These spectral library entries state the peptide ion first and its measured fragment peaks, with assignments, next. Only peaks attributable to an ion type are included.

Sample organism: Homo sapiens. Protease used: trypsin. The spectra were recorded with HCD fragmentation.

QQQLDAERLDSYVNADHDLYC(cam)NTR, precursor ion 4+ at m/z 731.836
239.11	29	b2-H2O
240.10	79	b2-NH3
253.09	12	int(DH)
257.12	23	b2
368.16	94	b3-NH3
539.74	40	y8++
550.24	47	y4
689.79	21	y11++
713.30	50	y5
727.33	32	parent-H2O++++
727.58	64	parent-NH3++++
727.83	80	parent-NH3++++ isotope
739.32	9	y12++
765.36	8	b13-NH3++
771.34	38	y19+++
809.69	62	y20+++
821.90	8	b14-H2O++
826.38	76	y6
847.39	36	y21+++
857.41	8	b15-H2O++
864.37	8	y14++
914.92	13	b16-H2O++
941.42	100	y7
1193.51	10	y9
1378.59	10	y11
Estimated confidence: high, 99%

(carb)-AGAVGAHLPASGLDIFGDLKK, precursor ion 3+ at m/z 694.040
143.12	9	int(AV-CO)
147.11	18	y1
159.08	38	int(AS)
171.11	9	int(AV)
172.07	100	b2
215.11	31	a3
242.19	10	int(LK)
243.11	78	b3
266.12	54	int(GAH)
275.21	13	y2
286.14	13	int(GLD)
320.12	32	int(FGD)
342.18	10	b4
379.21	16	int(GAHL)
388.29	12	y3
433.21	9	int(DIFG)
560.34	44	y5
607.29	16	b7
707.41	70	y6
720.38	34	b8
820.50	33	y7
935.53	49	y8
1032.53	13	b12
1048.61	10	y9
1105.63	10	y10
1360.77	67	y13
Estimated confidence: fairly high, 90%

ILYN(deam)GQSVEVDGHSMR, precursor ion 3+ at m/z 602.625
101.07	7	imm(Q)
104.05	3	imm(M)
110.07	17	imm(H)
136.08	60	imm(Y)
173.06	5	int(N(deam)G)
175.12	20	y1
187.11	5	int(SV)
199.18	100	a2
201.13	8	int(VE-CO)
227.18	33	b2
229.12	5	int(VE)
279.10	5	int(YN(deam))
301.12	9	int(N(deam)GQ)
326.14	6	int(EVD-H2O)
344.15	10	int(EVD)
393.20	15	y3
530.26	6	y4
587.28	41	y5
614.29	5	y11-NH3++
651.30	9	y12++
700.30	6	y13-NH3++
702.30	28	y6
708.81	14	y13++
781.34	5	y14-H2O++
790.35	10	y14++
801.37	19	y7
912.41	5	y8-H2O
930.42	42	y8
1029.49	13	y9
1116.52	19	y10
Estimated confidence: high, 98%

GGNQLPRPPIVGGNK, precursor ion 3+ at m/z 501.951
101.07	10	imm(Q)
115.05	37	b2
129.10	100	y1-H2O
130.09	29	y1-NH3
147.11	34	y1
172.07	12	int(GN)
195.11	13	int(PP)
229.09	30	b3
243.11	18	int(NQ)
244.13	11	y2-NH3
254.16	59	int(PR)
261.16	17	y2
308.20	7	int(PPI)
318.18	11	y3
340.12	12	b4-NH3
357.15	9	b4
375.20	37	y4
474.27	26	y5
509.30	10	y10-NH3++
517.81	95	y10++
561.35	16	int(PRPPI)
574.35	21	y11++
629.87	8	y12-NH3++
660.42	15	int(PRPPIV)
684.40	8	y7
764.44	8	y8-NH3
781.46	42	y8
1034.61	6	y10
Estimated confidence: high, 99%

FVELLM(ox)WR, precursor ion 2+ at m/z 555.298
120.08	83	imm(F)
159.09	5	imm(W)
175.12	7	y1
219.15	100	a2
247.15	29	b2
361.20	7	y2
376.19	11	b3
508.23	6	y3
557.32	7	y4-CH4SO
621.32	34	y4
670.41	9	y5-CH4SO
734.41	22	y5
799.45	65	y6-CH4SO
863.45	71	y6
962.52	9	y7
Estimated confidence: high, 99%